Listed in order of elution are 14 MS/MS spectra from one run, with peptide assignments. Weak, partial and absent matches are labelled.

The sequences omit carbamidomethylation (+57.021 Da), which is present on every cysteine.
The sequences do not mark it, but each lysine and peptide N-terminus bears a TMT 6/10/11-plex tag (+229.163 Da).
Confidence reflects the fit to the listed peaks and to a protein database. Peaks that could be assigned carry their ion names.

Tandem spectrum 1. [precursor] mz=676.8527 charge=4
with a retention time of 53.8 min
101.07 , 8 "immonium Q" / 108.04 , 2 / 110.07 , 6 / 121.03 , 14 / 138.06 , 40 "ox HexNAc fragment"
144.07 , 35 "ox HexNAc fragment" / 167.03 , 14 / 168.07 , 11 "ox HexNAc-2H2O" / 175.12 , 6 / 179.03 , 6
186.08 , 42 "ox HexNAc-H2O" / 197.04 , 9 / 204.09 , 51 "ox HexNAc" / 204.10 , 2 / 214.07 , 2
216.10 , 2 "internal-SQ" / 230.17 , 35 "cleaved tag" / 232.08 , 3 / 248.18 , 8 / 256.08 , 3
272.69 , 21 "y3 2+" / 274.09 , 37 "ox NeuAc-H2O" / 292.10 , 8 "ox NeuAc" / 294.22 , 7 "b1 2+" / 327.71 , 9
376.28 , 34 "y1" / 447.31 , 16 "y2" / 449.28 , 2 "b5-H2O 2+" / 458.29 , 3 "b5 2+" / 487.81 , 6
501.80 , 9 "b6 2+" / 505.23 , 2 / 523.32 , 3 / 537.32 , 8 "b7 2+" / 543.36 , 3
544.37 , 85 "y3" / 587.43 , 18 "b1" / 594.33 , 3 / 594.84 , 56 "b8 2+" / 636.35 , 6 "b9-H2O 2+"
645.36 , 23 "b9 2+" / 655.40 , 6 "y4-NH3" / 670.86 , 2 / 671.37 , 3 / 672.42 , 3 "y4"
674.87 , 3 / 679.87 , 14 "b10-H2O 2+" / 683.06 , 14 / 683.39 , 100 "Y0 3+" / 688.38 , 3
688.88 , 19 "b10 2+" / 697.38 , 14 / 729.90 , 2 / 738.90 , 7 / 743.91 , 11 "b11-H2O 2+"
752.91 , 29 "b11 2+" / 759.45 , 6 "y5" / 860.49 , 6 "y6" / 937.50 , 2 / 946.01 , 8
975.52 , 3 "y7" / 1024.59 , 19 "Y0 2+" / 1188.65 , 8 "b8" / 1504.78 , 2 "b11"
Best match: KPSGSSADTSQPAK with O-linked sugar of composition HexNAc1Hex1NeuAc1 (+656.228 Da) (unlocalised) (confidence 0.90)

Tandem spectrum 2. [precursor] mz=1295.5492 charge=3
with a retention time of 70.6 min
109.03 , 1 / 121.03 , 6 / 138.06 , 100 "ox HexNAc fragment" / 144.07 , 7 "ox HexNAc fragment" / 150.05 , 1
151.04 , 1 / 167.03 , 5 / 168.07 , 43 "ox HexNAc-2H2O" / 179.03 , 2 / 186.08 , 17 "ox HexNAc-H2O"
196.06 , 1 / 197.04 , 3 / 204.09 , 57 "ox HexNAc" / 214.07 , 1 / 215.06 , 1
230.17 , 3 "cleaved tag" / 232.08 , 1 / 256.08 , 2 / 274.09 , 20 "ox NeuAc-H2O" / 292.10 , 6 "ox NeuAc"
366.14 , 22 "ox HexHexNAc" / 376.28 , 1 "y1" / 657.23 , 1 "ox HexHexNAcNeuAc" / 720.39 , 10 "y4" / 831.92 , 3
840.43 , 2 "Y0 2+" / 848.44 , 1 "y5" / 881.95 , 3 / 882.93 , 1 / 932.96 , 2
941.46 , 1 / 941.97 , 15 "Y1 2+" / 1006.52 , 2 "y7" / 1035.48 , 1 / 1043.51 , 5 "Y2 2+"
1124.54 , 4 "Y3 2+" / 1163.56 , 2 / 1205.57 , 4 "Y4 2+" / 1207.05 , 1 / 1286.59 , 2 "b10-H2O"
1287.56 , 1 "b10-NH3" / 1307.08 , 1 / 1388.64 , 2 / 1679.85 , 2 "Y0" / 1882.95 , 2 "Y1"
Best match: SGN[Glycan:HexNAc4Hex5NeuAc2]WSAQPSCK (confidence 0.90)
Mods: an N-glycan of composition HexNAc4Hex5NeuAc2 on N3
Monoisotopic mass: 3883.6227 Da
Precursor mass error: +0.8 ppm

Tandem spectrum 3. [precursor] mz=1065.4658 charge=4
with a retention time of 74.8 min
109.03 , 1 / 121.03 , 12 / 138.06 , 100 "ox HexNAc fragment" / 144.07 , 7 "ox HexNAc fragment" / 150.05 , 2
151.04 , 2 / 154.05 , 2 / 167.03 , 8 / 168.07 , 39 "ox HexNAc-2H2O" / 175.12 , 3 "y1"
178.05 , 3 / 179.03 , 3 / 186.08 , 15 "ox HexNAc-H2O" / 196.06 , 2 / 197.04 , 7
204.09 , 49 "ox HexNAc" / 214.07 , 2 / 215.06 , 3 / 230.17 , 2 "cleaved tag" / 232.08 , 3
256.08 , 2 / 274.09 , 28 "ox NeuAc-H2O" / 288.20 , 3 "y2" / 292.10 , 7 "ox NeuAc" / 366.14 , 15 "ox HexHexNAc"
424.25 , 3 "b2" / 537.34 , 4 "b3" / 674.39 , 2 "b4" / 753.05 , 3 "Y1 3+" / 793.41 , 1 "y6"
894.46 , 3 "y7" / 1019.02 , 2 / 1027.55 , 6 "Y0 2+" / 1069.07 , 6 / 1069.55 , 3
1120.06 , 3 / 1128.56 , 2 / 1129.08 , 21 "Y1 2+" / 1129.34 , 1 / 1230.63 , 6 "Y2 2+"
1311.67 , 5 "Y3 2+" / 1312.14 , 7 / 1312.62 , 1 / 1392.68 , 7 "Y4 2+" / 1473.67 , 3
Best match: GHLHMQN[Glycan:HexNAc4Hex5NeuAc2]ITFQTEIR (confidence 0.90)
Mods: an N-glycan of composition HexNAc4Hex5NeuAc2 on N7
Monoisotopic mass: 4257.8455 Da
Precursor mass error: -2.7 ppm

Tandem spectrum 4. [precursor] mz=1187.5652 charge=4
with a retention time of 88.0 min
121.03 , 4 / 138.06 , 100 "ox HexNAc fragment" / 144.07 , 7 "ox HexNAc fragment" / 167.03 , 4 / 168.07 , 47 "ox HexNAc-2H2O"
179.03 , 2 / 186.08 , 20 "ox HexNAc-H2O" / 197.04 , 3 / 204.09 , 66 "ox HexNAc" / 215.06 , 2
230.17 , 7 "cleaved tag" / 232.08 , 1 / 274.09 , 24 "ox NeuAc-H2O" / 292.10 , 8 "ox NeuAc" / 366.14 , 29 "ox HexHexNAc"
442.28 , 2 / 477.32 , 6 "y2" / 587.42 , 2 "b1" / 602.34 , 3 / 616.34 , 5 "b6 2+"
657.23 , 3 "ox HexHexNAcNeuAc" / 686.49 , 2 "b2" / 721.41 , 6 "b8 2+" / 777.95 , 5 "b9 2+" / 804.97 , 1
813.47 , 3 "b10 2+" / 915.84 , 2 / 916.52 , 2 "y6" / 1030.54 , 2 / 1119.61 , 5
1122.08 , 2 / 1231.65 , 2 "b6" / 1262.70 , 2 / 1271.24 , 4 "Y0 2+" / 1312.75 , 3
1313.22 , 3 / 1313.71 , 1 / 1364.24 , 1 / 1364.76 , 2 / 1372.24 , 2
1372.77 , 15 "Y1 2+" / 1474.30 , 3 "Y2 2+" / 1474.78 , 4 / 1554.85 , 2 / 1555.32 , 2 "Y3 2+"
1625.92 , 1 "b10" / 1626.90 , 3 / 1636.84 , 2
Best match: KVCPQCPLLAPLN[Glycan:HexNAc4Hex5NeuAc2]DTK as its M+1 isotope (confidence 0.90)
Mods: an N-glycan of composition HexNAc4Hex5NeuAc2 on N13
Monoisotopic mass: 4745.2152 Da

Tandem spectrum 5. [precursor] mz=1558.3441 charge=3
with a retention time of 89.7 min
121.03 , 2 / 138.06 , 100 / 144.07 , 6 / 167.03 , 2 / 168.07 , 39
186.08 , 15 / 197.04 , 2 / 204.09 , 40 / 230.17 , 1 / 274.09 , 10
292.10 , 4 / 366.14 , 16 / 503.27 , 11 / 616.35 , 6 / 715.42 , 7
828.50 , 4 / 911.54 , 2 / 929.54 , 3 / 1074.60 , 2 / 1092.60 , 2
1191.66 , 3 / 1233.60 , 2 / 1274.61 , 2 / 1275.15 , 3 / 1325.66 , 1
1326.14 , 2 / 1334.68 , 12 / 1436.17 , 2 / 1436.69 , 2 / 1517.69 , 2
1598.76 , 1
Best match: not identified

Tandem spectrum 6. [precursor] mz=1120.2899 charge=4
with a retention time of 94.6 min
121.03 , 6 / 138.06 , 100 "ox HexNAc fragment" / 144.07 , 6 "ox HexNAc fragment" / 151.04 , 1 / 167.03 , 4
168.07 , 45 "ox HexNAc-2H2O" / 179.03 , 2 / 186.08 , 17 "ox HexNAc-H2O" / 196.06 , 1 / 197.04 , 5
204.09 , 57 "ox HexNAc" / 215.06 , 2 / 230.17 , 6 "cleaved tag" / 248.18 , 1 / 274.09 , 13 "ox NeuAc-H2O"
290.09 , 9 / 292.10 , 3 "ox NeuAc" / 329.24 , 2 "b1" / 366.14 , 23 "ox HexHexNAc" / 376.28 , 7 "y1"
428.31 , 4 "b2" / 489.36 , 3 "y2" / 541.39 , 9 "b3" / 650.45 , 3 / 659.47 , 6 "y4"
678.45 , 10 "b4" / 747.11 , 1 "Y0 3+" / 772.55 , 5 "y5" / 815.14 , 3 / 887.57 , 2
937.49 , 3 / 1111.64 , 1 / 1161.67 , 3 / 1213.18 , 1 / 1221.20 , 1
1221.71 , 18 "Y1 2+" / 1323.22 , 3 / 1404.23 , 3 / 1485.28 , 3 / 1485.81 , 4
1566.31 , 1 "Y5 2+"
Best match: VVLHPN[Glycan:HexNAc4Hex7NeuAc1]YSNVDIGLIK as its M+1 isotope (confidence 0.90)
Mods: an N-glycan of composition HexNAc4Hex7NeuAc1 on N6
Monoisotopic mass: 4476.0969 Da

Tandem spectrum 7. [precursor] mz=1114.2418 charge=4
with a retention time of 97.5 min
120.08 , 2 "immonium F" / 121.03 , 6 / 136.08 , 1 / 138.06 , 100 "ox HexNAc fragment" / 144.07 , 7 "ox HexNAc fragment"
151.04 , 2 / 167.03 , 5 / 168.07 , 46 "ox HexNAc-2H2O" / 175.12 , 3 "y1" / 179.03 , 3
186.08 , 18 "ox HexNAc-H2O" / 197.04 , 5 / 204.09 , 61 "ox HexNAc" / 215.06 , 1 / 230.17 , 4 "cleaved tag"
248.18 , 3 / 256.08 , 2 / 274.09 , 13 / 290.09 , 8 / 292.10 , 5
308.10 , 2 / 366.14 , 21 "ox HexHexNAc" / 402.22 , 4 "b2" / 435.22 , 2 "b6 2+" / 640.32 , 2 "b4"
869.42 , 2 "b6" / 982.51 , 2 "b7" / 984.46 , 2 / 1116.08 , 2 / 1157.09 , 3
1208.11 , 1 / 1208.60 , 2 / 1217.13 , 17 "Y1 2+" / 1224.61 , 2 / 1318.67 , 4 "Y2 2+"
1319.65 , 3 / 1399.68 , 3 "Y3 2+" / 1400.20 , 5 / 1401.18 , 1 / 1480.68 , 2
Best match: GDTHTQILEGLGFNLTER plus an N-glycan near 2223 Da; its composition is open, taking the precursor as the M+1 isotope peak (confidence 0.90)

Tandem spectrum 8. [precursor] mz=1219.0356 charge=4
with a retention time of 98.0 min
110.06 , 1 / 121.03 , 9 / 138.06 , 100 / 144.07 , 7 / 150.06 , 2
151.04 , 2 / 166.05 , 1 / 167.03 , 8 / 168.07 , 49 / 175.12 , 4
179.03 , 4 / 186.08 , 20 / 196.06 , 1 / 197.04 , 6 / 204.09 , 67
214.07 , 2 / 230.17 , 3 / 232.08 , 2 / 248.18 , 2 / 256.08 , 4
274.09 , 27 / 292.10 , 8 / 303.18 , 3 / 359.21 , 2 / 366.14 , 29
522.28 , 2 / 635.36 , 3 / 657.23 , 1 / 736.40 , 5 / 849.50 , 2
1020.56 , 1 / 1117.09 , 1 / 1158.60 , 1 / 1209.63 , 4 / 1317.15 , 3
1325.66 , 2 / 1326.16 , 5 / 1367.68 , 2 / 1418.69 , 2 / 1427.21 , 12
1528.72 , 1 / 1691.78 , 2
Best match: no peptide assigned

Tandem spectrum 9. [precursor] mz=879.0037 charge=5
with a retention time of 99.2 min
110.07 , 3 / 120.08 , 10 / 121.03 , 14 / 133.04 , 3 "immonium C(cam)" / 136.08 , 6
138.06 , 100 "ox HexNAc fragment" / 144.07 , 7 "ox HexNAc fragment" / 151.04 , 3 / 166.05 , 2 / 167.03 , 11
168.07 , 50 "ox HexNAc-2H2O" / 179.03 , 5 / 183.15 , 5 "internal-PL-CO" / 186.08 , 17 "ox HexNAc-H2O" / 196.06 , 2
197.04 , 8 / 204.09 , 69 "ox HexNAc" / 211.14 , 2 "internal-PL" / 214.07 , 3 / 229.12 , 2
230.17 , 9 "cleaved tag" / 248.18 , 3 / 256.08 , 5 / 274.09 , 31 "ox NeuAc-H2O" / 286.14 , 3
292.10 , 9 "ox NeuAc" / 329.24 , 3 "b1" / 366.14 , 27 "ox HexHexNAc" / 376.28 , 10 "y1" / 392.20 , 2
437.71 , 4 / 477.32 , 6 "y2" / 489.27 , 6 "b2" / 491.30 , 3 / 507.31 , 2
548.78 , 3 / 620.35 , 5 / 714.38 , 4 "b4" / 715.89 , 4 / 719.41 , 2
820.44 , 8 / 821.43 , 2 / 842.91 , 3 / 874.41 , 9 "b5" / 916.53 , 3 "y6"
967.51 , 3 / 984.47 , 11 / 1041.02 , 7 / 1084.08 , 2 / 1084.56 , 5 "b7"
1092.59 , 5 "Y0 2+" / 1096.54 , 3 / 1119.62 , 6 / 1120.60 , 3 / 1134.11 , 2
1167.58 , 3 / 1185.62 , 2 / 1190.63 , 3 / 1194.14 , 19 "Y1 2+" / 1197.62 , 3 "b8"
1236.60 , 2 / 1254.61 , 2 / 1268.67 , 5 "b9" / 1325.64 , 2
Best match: VCPQCPLLAPLN[Glycan:HexNAc4Hex5NeuAc2]DTK as its M+2 isotope (confidence 0.90)
Mods: an N-glycan of composition HexNAc4Hex5NeuAc2 on N12
Monoisotopic mass: 4387.9573 Da

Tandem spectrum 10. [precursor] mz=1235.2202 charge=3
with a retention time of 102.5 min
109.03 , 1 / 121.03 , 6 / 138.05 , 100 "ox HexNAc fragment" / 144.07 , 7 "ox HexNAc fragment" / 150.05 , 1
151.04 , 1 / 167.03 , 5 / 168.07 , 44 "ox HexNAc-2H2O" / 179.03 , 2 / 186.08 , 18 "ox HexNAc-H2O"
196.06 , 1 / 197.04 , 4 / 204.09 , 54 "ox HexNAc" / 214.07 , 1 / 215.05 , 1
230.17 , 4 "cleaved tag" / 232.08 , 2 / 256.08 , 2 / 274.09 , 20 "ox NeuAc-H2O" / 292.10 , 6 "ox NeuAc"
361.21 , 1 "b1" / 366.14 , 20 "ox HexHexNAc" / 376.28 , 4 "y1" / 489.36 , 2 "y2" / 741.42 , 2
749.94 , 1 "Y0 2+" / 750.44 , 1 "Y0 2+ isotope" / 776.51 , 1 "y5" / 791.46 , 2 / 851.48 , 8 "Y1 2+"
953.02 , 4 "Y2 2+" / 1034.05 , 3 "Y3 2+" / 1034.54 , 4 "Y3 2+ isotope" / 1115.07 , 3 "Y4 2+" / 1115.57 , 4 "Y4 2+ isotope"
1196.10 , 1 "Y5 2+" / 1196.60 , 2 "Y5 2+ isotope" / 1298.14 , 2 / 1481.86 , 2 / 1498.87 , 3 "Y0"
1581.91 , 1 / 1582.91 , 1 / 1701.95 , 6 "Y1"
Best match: MFN[Glycan:HexNAc4Hex5NeuAc2]TSSLLK (confidence 0.90)
Mods: an N-glycan of composition HexNAc4Hex5NeuAc2 on N3
Monoisotopic mass: 3702.6355 Da
Precursor mass error: +0.9 ppm

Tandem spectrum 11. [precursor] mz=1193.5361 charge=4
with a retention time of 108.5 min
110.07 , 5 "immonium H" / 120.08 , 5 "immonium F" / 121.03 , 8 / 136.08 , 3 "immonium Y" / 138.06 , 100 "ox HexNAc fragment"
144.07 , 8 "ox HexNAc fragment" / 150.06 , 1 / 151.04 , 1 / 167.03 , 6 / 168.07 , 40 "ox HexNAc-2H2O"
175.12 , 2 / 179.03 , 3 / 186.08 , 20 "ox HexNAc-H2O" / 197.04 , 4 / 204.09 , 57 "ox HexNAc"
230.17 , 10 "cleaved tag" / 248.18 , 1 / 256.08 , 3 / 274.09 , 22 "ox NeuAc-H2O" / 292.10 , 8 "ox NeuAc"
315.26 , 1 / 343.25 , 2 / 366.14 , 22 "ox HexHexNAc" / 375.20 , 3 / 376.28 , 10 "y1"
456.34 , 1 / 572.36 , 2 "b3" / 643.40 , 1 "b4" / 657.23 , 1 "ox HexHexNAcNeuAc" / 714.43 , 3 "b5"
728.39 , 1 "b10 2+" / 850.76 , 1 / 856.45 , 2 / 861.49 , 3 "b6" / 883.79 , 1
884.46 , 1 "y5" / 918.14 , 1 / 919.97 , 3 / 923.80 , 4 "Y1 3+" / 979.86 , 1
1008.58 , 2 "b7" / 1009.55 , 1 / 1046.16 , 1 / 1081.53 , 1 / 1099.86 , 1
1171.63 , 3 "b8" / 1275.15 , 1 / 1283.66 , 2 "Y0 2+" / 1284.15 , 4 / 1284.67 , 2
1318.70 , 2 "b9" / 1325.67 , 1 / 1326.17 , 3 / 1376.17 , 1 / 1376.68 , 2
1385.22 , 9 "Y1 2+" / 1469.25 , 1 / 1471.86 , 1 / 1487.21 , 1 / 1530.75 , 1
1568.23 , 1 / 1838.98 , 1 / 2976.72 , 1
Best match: TIQAAFFYFHIN[Glycan:HexNAc4Hex5NeuAc2]YTEDK (confidence 0.90)
Mods: an N-glycan of composition HexNAc4Hex5NeuAc2 on N12
Monoisotopic mass: 4770.1034 Da
Precursor mass error: +2.5 ppm

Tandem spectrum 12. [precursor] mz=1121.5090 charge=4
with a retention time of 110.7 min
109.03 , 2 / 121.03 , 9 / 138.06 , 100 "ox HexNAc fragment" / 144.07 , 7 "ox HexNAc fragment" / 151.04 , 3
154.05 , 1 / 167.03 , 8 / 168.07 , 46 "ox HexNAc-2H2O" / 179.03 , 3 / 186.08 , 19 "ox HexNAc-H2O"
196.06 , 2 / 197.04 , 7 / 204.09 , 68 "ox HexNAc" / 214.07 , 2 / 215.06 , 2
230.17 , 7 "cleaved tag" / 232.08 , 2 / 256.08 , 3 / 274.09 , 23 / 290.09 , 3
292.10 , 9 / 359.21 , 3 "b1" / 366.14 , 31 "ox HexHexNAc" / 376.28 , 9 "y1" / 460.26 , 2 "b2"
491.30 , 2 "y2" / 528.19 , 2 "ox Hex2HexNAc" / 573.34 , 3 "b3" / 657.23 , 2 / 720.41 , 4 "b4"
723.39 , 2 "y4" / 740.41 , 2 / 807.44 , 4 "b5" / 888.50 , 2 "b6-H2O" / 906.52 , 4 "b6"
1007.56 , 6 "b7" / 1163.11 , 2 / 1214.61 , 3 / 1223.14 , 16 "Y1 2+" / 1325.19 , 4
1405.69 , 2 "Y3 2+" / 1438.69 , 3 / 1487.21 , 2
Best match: ETLFSVTPGLNMTMDK plus an N-glycan near 2239 Da; its composition is open, taking the precursor as the M+2 isotope peak (confidence 0.90)

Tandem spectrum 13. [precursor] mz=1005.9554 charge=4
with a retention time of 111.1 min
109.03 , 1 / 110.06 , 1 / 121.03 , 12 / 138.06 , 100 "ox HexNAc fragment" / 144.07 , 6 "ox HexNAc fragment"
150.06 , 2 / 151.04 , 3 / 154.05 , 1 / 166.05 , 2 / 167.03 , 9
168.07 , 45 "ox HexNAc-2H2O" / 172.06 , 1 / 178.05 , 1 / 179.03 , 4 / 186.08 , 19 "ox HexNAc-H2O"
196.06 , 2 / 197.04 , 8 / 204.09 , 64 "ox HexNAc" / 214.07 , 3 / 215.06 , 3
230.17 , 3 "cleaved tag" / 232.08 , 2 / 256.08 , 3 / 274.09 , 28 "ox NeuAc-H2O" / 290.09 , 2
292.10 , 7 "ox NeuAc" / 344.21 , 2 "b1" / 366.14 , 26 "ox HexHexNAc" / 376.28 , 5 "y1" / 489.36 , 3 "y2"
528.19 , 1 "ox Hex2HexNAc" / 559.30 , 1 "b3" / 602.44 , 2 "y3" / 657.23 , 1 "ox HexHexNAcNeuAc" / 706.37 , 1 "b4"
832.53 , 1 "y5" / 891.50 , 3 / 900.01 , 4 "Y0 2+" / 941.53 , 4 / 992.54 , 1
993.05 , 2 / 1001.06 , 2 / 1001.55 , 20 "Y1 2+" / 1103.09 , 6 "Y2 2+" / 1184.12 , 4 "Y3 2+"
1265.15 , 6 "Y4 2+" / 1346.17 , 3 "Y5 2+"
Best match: NTNFNFTELLK carrying about 2222 Da of N-glycan of unsettled composition (confidence 0.90)

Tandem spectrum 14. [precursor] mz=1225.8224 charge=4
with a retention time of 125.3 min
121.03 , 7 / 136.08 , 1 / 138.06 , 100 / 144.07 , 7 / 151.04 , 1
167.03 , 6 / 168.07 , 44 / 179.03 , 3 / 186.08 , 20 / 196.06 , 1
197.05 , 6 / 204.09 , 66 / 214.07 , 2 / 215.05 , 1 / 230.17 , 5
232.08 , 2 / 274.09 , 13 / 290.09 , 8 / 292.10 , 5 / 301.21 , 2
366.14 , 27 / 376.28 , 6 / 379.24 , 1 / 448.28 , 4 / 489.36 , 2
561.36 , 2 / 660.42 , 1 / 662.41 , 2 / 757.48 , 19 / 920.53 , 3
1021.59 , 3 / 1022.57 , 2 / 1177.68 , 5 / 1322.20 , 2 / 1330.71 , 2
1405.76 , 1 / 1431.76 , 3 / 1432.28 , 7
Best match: no reliable match

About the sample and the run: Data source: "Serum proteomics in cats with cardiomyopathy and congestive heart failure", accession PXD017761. organism=Felis catus. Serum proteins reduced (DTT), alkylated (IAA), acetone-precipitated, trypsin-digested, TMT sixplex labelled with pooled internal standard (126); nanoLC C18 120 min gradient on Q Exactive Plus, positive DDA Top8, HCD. Experimental condition: material: serum. Proteins were digested with trypsin.